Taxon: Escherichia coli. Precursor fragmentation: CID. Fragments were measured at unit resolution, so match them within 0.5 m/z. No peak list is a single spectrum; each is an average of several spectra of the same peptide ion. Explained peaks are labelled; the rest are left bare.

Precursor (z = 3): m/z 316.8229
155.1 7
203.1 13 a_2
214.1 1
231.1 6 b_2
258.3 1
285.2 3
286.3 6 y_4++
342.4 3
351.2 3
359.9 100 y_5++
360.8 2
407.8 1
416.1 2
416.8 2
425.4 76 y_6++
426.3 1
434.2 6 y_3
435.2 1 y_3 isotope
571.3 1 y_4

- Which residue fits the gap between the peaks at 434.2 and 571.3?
  With a residue mass of 137.1, histidine (H) matches the gap of 137.1.

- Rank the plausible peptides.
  {"VMFHQMR": 0.99}

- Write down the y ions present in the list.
  y3, y4, y5 and y6.

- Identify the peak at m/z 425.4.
  Peak at m/z 425.4, assigned y_6++: the last 6 residues (MFHQMR), charge 2+.

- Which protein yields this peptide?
  Quinoprotein glucose dehydrogenase (gcd, P15877), residues 561 to 567.